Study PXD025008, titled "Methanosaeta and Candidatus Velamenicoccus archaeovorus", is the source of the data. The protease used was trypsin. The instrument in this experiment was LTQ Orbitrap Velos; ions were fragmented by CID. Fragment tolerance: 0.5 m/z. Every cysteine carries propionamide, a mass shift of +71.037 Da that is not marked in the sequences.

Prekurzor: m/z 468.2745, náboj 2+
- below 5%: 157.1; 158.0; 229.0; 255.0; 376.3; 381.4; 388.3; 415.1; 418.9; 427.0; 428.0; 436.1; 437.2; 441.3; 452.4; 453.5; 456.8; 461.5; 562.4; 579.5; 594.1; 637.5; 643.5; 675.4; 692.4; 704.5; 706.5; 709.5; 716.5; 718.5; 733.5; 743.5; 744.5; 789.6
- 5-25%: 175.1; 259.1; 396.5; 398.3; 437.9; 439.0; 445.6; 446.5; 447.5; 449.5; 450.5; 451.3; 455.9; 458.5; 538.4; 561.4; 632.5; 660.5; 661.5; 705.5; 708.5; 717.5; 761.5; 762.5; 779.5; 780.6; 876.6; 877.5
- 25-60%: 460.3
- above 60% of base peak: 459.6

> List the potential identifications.
RAAVYVTR
Reliability: secure, 99%
Other contenders: none

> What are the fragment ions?
parent-H2O++ = 459.6, b6+ = 660.5, y7+ = 779.5, b7+ = 761.5, y1+ = 175.1, b5+ = 561.4, y6+ = 708.5, y7+ isotope = 780.6, a6+ = 632.5, b6+ isotope = 661.5, b4+ = 398.3, y4+ = 538.4, a7+ = 733.5, b7-NH3+ = 744.5, y6+ isotope = 709.5, y5+ = 637.5, b7-H2O+ = 743.5, b5+ isotope = 562.4, b6-NH3+ = 643.5